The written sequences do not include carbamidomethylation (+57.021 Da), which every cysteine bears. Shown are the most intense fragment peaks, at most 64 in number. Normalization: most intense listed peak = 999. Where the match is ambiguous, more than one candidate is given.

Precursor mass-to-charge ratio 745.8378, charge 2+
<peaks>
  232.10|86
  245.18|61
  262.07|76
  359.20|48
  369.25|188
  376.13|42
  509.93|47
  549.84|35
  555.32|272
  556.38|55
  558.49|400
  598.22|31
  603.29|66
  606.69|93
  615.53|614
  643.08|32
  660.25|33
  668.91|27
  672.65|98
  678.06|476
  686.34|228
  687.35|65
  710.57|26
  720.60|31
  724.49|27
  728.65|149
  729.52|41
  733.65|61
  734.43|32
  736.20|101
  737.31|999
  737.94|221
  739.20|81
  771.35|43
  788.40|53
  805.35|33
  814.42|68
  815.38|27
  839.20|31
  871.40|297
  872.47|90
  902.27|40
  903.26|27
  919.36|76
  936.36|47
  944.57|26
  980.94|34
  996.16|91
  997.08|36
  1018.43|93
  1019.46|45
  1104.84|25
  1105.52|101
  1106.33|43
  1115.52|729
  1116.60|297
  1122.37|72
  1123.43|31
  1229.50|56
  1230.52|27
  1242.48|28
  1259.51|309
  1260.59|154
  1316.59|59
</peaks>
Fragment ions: {"232.10": "y2", "369.25": "y3", "555.32": "y4", "686.34": "y5", "814.42": "y6", "871.40": "y7", "1018.43": "y8", "509.93": "y8²⁺", "1115.52": "y9", "558.49": "y9²⁺", "1229.50": "y10", "615.53": "y10²⁺", "672.65": "y11²⁺", "262.07": "b2", "376.13": "b3", "805.35": "b7", "936.36": "b8", "1122.37": "b9", "1259.51": "b10", "1316.59": "b11", "245.18": "b2-NH3", "359.20": "b3-NH3", "603.29": "b5-NH3", "660.25": "b6-NH3", "788.40": "b7-NH3", "919.36": "b8-NH3", "1105.52": "b9-NH3", "1242.48": "b10-NH3", "737.31": "p-H2O²⁺", "556.38": "y4 13C", "687.35": "y5 13C", "815.38": "y6 13C", "872.47": "y7 13C", "1019.46": "y8 13C", "1106.33": "b9-NH3 13C", "1116.60": "y9 13C", "1123.43": "b9 13C", "1230.52": "y10 13C", "1260.59": "b10 13C"}
Peptide: FNNPFGQMWHGR (99%)
PTMs: none | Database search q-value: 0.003 | From protein: Reflectin-like protein A1 (D3UA43) | Residues: 109-120 | Residues the ladder does not order: none

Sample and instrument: The sample derives from Doryteuthis pealeii. Sample conditions: extract: SDS-PAGE in-gel tryptic digest. Digestion enzyme: trypsin. How were the spectra acquired? On LTQ Orbitrap, using CID. Fragment m/z values are accurate only to about 0.5.